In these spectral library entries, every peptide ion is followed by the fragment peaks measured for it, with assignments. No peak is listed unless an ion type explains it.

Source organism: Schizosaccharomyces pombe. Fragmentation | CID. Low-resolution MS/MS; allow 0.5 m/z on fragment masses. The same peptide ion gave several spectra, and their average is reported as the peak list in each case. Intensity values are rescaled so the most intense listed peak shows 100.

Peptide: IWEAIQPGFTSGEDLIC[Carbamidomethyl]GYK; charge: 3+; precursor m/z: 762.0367
[299.90,7.5%] (b2)
[367.00,10.2%] (y3)
[521.60,16.3%] (b9²⁺)
[527.10,21.9%] (y4)
[613.10,32.0%] (b5)
[621.70,18.8%] (y11²⁺)
[640.20,16.4%] (y5)
[724.30,12.1%] (b6-NH3 or y13²⁺)
[741.20,100.0%] (b6)
[753.10,16.4%] (y6)
[836.30,51.0%] (y15²⁺)
[868.40,13.2%] (y7)
[879.70,10.8%] (b16²⁺)
[928.40,12.7%] (y17²⁺)
[959.40,10.4%] (b17²⁺)
[992.90,31.9%] (y18²⁺)
[1042.40,22.0%] (b9)
[1054.50,19.4%] (y9)
[1060.60,11.0%] (b19-H2O²⁺)
[1069.60,71.9%] (b19²⁺)
[1141.30,15.0%] (y10)
Est. probability: 99%